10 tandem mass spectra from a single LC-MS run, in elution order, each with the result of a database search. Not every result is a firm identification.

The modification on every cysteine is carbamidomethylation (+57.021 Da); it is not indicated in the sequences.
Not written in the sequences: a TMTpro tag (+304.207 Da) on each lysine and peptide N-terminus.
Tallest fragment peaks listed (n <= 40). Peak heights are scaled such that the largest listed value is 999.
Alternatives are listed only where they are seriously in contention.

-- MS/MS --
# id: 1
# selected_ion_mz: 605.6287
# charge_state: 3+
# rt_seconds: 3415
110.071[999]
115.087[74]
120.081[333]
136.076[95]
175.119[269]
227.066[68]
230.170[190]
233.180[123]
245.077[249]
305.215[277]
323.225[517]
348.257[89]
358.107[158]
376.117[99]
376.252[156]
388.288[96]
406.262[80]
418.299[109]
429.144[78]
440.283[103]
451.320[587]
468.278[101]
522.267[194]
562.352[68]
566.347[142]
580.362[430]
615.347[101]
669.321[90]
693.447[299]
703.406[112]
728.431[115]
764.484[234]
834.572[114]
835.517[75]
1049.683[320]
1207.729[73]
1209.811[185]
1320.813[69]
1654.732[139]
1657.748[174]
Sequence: no confident match
Precursor neutral mass: 1813.864 Da

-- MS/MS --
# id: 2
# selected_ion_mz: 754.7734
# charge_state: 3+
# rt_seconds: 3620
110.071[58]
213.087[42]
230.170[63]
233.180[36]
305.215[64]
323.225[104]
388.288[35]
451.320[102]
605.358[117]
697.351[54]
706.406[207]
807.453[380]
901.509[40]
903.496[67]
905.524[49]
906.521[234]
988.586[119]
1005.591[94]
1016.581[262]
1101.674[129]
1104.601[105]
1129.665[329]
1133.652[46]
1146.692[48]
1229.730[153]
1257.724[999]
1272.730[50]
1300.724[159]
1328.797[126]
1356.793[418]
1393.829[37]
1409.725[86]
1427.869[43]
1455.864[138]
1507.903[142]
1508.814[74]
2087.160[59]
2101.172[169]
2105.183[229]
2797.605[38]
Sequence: RPNSGSLIQVVTTD[Dehydrated]GK (confidence 0.70); RPNSGSLIQVVTT[Dehydrated]DGK (confidence 0.15); something unlisted (confidence 0.15)
Precursor neutral mass: 2261.298 Da
Matched peaks (best match):
- 305.215: cleaved tag
- 451.320: y1
- 605.358: y3
- 706.406: y4
- 807.453: y5
- 901.509: y15 2+
- 903.496: b6
- 906.521: y6
- 988.586: a7
- 1005.591: y7
- 1016.581: b7
- 1101.674: a8
- 1129.665: b8
- 1133.652: y8
- 1229.730: a9
- 1257.724: b9
- 1328.797: a10
- 1356.793: b10
- 1427.869: a11
- 1455.864: b11

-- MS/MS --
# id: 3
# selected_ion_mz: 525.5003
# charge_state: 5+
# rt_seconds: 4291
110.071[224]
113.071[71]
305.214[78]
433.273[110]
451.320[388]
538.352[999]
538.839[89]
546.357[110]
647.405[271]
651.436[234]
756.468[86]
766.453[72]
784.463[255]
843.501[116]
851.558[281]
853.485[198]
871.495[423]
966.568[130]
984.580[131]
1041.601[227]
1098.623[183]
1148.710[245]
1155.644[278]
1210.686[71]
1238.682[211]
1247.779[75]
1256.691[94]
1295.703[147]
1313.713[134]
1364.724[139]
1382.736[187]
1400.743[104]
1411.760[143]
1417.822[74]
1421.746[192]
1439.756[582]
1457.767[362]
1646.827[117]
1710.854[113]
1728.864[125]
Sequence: QLTHSLGGGTGSGMGTLLISK (confidence 0.99)
Molecular formula: C101[13C]14H197N27[15N]4O35S; Mass error: -0.3 ppm; Backbone bonds with an ion: 16 of 20; Precursor neutral mass: 2622.465 Da; Residues whose order the peaks leave open: M14-L18
Matched peaks:
- 110.071: H immonium
- 305.214: cleaved tag
- 433.273: b1
- 451.320: y1
- 538.352: y2
- 546.357: b2
- 647.405: b3
- 651.436: y3
- 756.468: a4
- 766.453: b4-H2O
- 784.463: b4
- 843.501: a5
- 853.485: b5-H2O
- 871.495: b5
- 966.568: b6-H2O
- 984.580: b6
- 1041.601: b7
- 1098.623: b8
- 1148.710: y8-H2O
- 1155.644: b9
- 1238.682: b10-H2O
- 1256.691: b10
- 1295.703: b11-H2O
- 1313.713: b11
- 1382.736: b12-H2O
- 1400.743: b12
- 1439.756: b13-H2O
- 1457.767: b13
- 1728.864: b16-H2O

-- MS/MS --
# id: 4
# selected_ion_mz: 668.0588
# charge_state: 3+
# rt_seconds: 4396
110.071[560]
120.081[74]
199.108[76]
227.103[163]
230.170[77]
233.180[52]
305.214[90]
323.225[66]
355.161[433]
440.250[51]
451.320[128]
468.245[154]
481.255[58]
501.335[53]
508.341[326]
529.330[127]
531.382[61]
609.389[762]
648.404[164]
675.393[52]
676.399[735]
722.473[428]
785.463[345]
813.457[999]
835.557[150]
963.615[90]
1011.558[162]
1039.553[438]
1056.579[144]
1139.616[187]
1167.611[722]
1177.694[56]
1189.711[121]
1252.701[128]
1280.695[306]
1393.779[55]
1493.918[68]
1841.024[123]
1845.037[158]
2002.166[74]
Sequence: Q[Ammonia-loss]LFHPEQLITGK (confidence 0.70); something unlisted (confidence 0.30)
Precursor neutral mass: 2001.155 Da
Matched peaks:
- 110.071: H immonium
- 120.081: F immonium
- 199.108: int PE-CO
- 227.103: int PE
- 305.214: cleaved tag
- 355.161: int PEQ
- 451.320: y1
- 468.245: int PEQL
- 501.335: a2
- 508.341: y2
- 529.330: b2
- 609.389: y3
- 648.404: a3
- 676.399: b3
- 722.473: y4
- 785.463: a4
- 813.457: b4
- 835.557: y5
- 963.615: y6
- 1011.558: a6
- 1039.553: b6
- 1139.616: a7
- 1167.611: b7
- 1189.711: y8
- 1252.701: a8
- 1280.695: b8
- 1393.779: b9
- 2002.166: p

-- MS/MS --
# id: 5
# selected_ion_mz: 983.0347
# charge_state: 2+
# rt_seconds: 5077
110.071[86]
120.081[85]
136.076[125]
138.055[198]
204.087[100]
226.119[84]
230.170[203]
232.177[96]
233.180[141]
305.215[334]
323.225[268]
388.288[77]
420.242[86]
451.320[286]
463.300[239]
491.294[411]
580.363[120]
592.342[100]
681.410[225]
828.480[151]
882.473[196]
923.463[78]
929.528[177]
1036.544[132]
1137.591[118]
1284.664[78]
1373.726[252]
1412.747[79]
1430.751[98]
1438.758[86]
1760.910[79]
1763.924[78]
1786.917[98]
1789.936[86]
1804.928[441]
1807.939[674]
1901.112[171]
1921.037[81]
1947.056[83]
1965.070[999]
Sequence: WTE[Dehydrated]YGLTFTEK (confidence 0.85); something unlisted (confidence 0.15)
Molecular formula: C81[13C]14H139N15[15N]4O25; Mass error: +0.4 ppm; Backbone bonds with an ion: 8 of 10; Precursor neutral mass: 1964.055 Da; Residues whose order the peaks leave open: E3-G5
Matched peaks:
- 120.081: F immonium
- 136.076: Y immonium
- 305.215: cleaved tag
- 451.320: y1
- 463.300: a1
- 491.294: b1
- 580.363: y2
- 592.342: b2
- 681.410: y3
- 828.480: y4
- 923.463: b5
- 929.528: y5
- 1036.544: b6
- 1137.591: b7
- 1284.664: b8
- 1373.726: y9
- 1965.070: p

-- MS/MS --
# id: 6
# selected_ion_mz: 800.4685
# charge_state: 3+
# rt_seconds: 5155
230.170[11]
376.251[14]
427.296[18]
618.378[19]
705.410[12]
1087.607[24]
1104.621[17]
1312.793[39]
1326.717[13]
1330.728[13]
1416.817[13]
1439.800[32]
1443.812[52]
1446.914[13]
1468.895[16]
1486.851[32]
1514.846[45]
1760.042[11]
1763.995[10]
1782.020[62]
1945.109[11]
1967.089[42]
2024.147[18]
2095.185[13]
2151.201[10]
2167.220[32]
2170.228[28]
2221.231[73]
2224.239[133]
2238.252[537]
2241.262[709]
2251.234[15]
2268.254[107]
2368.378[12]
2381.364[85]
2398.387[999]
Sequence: unknown
Precursor neutral mass: 2398.384 Da

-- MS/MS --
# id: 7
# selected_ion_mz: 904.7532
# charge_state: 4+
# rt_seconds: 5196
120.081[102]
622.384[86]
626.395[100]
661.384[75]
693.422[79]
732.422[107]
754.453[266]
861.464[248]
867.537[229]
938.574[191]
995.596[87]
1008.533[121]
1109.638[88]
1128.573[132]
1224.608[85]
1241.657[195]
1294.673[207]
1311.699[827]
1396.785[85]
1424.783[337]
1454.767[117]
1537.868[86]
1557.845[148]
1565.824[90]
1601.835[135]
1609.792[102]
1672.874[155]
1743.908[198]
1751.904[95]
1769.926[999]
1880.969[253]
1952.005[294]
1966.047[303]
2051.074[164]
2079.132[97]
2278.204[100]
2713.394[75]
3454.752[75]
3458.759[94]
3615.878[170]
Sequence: HIAQLAGNSDLILPVPAFNVIN[Ammonia-loss]GGSHAGNK (confidence 0.70); something unlisted (confidence 0.30)
Precursor neutral mass: 3614.984 Da
Matched peaks:
- 120.081: F immonium
- 622.384: y3
- 626.395: b3
- 693.422: y4
- 754.453: b4
- 867.537: b5
- 938.574: b6
- 995.596: b7
- 1109.638: b8
- 1128.573: y9
- 1241.657: y10
- 1294.673: b10-NH3
- 1311.699: b10
- 1396.785: a11
- 1424.783: b11
- 1454.767: y12
- 1537.868: b12
- 1601.835: y13
- 1672.874: y14
- 1751.904: y15-H2O
- 1769.926: y15
- 1966.047: y17
- 2079.132: y18

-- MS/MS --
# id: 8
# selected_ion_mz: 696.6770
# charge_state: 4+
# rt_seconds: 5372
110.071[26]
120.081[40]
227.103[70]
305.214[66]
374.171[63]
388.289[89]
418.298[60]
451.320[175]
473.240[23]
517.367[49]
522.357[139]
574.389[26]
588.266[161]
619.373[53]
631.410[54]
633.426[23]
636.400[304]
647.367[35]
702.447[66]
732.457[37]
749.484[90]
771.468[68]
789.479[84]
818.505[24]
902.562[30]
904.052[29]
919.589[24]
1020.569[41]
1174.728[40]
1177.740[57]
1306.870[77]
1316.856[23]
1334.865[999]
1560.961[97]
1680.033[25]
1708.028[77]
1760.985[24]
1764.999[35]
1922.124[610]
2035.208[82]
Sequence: LVGGASLKPEFVDIINAK (confidence 0.99)
Molecular formula: C110[13C]21H218N24[15N]6O34; Mass error: +0.4 ppm; Backbone bonds with an ion: 16 of 17; Precursor neutral mass: 2782.679 Da; Residues whose order the peaks leave open: P9-E10
Matched peaks:
- 120.081: F immonium
- 227.103: int PE
- 305.214: cleaved tag
- 374.171: int PEF
- 418.298: b1
- 451.320: y1
- 473.240: int PEFV
- 517.367: b2
- 522.357: y2
- 574.389: b3
- 588.266: int PEFVD
- 619.373: y3-NH3
- 631.410: b4
- 633.426: int SLK
- 636.400: y3
- 702.447: b5
- 732.457: y4-NH3
- 749.484: y4
- 771.468: b6-H2O
- 789.479: b6
- 902.562: b7
- 904.052: b12 2+
- 1306.870: a8
- 1316.856: b8-H2O
- 1334.865: b8
- 1560.961: b10
- 1680.033: a11
- 1708.028: b11
- 1922.124: b13
- 2035.208: b14

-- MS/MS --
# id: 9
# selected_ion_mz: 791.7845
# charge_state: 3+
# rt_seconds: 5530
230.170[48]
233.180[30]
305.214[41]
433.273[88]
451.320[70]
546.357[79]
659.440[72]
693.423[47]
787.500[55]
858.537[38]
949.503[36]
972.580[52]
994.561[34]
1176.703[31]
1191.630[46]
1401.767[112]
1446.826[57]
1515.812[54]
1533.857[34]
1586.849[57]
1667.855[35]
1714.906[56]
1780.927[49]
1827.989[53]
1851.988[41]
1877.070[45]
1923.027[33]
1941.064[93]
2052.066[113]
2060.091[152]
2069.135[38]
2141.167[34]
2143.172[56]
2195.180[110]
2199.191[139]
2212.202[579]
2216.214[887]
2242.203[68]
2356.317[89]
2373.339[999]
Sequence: QLLQANPILESFGNAK with a sodium ion in place of a proton (+21.982 Da) (unlocalised) (confidence 0.90)
Precursor neutral mass: 2372.332 Da
Matched peaks:
- 305.214: cleaved tag
- 433.273: b1
- 451.320: y1
- 546.357: b2
- 659.440: b3
- 693.423: y4
- 787.500: b4
- 858.537: b5
- 972.580: b6
- 1191.630: y8
- 1401.767: y10
- 1446.826: b10
- 1515.812: y11
- 1533.857: b11
- 1586.849: y12
- 1714.906: y13
- 1827.989: y14
- 1851.988: b14
- 1923.027: b15
- 1941.064: y15
- 2373.339: p

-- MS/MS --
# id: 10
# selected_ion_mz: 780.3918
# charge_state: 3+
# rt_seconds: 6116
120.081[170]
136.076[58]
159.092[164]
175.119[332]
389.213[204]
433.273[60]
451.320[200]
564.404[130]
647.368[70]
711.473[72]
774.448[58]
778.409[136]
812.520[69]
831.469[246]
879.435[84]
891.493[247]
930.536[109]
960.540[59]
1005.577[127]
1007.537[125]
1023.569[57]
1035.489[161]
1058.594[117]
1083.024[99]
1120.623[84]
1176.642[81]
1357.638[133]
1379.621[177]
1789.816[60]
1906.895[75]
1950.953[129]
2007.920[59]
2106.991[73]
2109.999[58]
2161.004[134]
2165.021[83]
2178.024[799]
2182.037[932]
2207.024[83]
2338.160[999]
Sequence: unidentified
Precursor neutral mass: 2338.154 Da

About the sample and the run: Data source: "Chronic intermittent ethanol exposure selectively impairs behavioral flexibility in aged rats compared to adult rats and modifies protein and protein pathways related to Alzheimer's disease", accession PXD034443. The analysed material came from Rattus norvegicus. The sample: material: hippocampus; time: aged (70 weeks old at start); tmt mix: ethanol gavage and water gavage rats; fraction: 5. Enzyme used for proteolysis: trypsin. Instrument: Q Exactive HF.